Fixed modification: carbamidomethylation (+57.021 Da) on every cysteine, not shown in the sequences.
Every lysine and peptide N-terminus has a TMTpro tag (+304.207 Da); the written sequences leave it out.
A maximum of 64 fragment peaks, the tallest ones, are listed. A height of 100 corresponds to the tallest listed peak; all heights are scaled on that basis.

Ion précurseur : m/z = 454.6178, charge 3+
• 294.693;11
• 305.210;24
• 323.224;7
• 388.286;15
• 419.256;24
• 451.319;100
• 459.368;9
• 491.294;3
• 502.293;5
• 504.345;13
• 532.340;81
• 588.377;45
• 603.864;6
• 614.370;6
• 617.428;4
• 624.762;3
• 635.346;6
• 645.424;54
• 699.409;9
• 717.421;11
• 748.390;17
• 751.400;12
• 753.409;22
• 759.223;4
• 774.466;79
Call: GGLLEHK [near certain]
Elemental formula: C49[13C]14H106N12[15N]4O16 | Intensity explained: 76% | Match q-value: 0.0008 | Species: Homo sapiens | Measured neutral mass: 1360.832 Da
Assigned peaks:
294.693 → y2^2
419.256 → b2
451.319 → y1
504.345 → a3
532.340 → b3
588.377 → y2
617.428 → a4
645.424 → b4
699.409 → y3-18
717.421 → y3
774.466 → b5

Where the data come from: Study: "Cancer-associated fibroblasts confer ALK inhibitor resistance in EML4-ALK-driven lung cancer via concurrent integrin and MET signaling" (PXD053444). The sample was sourced from Homo sapiens. Sample conditions: run type: fraction series; extract: whole proteome (no phospho-enrichment); tmt channels: vehicle (DMSO) or ALK inhibitor (AL1), monoculture or coculture with fibroblasts, 4 replicates each; fraction: 18. Peptides were produced with trypsin as the protease. Measurements were performed with Q Exactive as the instrument.